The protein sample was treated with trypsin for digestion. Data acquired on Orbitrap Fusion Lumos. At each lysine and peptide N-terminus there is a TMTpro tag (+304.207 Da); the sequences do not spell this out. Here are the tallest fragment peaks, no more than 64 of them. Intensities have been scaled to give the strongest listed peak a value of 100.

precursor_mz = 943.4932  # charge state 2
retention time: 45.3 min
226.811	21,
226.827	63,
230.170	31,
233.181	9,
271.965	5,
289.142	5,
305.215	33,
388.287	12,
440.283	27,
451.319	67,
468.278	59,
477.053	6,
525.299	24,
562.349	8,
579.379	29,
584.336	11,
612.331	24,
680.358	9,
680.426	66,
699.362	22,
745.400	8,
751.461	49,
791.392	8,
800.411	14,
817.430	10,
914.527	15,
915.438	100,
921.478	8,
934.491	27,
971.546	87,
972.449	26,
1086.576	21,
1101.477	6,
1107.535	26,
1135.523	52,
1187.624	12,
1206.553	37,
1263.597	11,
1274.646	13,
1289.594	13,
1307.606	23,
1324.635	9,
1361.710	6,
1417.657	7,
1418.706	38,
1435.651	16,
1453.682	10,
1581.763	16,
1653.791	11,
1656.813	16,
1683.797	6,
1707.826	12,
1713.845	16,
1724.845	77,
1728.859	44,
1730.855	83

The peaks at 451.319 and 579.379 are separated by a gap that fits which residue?
Measured gap 128.060 versus residue mass 128.059: a match to glutamine (Q).

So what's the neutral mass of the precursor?
1884.972 Da, from (m/z − 1.00728) × 2.

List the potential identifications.
#1 YGSSTDGYATQK [0.99]

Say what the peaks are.
305.215 intact tag
440.283 a_1
451.319 y_1
468.278 b_1
525.299 b_2
562.349 y_2-17
579.379 y_2
584.336 a_3
612.331 b_3
680.426 y_3
699.362 b_4
751.461 y_4
800.411 b_5
914.527 y_5
915.438 b_6
934.491 prec-18^2
971.546 y_6
1086.576 y_7
1135.523 b_8
1187.624 y_8
1206.553 b_9
1274.646 y_9
1289.594 b_10-18
1307.606 b_10
1417.657 b_11-18
1418.706 y_11

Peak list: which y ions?
y1, y2, y3, y4, y5, y6, y7, y8, y9 and y11.